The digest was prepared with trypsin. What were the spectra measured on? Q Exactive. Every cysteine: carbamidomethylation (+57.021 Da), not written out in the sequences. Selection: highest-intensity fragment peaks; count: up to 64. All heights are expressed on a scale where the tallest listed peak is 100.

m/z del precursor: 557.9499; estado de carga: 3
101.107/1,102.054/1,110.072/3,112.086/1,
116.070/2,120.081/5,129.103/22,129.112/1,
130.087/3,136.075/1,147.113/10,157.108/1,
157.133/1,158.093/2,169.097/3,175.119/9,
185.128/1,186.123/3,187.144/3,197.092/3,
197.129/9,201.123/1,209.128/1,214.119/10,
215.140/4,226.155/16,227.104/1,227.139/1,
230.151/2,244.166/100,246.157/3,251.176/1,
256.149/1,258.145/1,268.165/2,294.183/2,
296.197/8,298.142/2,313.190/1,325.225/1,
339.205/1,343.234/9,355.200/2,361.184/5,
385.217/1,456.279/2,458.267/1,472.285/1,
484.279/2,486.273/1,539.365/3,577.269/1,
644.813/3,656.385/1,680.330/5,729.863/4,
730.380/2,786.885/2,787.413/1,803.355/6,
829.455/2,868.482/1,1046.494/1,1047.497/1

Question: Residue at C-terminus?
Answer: R, that is, arginine.

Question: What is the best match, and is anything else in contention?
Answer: VNVATLRDPETDADR (99%)

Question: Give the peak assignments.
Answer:
mz,ion
214.119,b2
175.119,y1
803.355,y7
680.330,y12++
361.184,y3
729.863,y13++
644.813,y11++
186.123,a2
197.092,b2-NH3
786.885,y14++
158.093,y1-NH3
157.108,y1-H2O
112.086,immonium R-NH3
102.054,immonium E
313.190,b3

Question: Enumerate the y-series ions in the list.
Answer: y1, y3, y7, y11, y12, y13 and y14.

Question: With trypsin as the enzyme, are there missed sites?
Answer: Yes: after R7 (1 in all).

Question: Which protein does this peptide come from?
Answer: Cytochrome b-c1 complex subunit Rieske, mitochondrial (fes-1, P07056), residues 147 to 161.

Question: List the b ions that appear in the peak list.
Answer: b2 and b3.